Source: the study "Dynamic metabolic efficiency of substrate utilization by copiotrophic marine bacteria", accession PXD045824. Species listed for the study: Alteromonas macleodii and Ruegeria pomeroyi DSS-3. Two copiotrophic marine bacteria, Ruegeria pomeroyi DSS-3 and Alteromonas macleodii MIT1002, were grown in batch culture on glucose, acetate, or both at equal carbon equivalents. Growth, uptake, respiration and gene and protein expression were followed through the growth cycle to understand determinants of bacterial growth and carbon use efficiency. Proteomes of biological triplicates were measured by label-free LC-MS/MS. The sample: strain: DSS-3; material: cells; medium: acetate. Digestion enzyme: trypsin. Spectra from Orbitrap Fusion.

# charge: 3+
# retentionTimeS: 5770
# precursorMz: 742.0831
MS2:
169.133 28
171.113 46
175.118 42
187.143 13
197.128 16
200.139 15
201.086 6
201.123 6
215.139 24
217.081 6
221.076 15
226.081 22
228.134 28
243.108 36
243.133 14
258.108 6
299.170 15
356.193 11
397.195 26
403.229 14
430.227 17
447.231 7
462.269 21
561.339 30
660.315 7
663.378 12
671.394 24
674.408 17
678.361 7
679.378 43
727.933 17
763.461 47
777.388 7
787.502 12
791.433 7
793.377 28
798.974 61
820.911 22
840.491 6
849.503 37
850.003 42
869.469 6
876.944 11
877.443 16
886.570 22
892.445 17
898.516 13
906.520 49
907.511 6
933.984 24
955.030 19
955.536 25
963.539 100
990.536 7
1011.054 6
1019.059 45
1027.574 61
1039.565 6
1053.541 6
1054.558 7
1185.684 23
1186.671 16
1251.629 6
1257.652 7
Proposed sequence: AVQNNTAAIRPSDVLLVSTVR, probability 99%
Mods: none | Precursor error: -2.7 ppm | Intensity explained: 62% | Bond coverage: 14 of 20 | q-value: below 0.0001 | Protein match: Glycosyl transferase, group 2 family protein (SPO0036, Q5LWI4) | Location: 33-53 | Precursor neutral mass: 2223.227 Da | Order taken from the database: A1-V2, P11-D13, S18-V20
Interpreted peaks:
| m/z | ion |
|---|---|
| 175.118 | y1 |
| 462.269 | y4 |
| 561.339 | y5 |
| 787.502 | y7 |
| 886.570 | y8 |
| 1185.684 | y11 |
| 671.394 | y12²⁺ |
| 727.933 | y13²⁺ |
| 763.461 | y14²⁺ |
| 798.974 | y15²⁺ |
| 849.503 | y16²⁺ |
| 906.520 | y17²⁺ |
| 963.539 | y18²⁺ |
| 1027.574 | y19²⁺ |
| 171.113 | b2 |
| 299.170 | b3 |
| 1039.565 | b10 |
| 840.491 | y16-H2O²⁺ |
| 955.030 | y18-NH3²⁺ |
| 1019.059 | y19-NH3²⁺ |
| 200.139 | internal VQ-CO |
| 201.123 | internal TV |
| 228.134 | internal VQ |
| 243.108 | internal QN |
| 850.003 | y16²⁺ iso1 |
| 955.536 | y18-NH3²⁺ iso1 |